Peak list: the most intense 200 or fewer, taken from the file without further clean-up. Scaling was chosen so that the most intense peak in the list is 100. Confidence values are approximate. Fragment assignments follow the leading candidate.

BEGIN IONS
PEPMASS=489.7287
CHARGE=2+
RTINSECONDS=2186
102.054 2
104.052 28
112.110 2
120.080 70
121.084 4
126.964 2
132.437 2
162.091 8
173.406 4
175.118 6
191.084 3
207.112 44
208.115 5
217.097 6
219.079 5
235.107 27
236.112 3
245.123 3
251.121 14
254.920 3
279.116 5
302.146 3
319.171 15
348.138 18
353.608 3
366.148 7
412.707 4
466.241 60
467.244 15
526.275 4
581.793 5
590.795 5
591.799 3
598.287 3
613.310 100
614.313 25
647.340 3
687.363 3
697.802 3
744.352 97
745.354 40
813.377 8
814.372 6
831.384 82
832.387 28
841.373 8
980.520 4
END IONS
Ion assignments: 175.118 (y1), 319.171 (y3), 466.241 (y4), 613.310 (y5), 744.352 (y6), 831.384 (y7), 235.107 (b2), 366.148 (b3), 245.123 (y2-17), 302.146 (y3-17), 813.377 (y7-18), 217.097 (b2-18), 348.138 (b3-18), 207.112 (a2), 191.084 (SM-28 internal), 219.079 (SM internal), 251.121 (MF-28 internal), 279.116 (MF internal), 104.052 (M immonium), 120.080 (F immonium), 121.084 (F immonium iso1), 208.115 (a2 iso1), 236.112 (b2 iso1), 467.244 (y4 iso1), 614.313 (y5 iso1), 745.354 (y6 iso1), 832.387 (y7 iso1)
Assignment: FSMFFGSR
ID confidence: secure
Formula: C46H63N11O11S; Precursor mass error: -0.1 ppm; Bond coverage: 6 of 7

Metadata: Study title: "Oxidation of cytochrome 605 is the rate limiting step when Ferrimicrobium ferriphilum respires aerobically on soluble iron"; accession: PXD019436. The biological source of the sample is Ferrimicrobium acidiphilum DSM 19497. Recorded for this sample: strain: DSM 19497; material: cells. Proteins were subjected to digestion with trypsin. How were the spectra acquired? On Orbitrap Fusion, using HCD.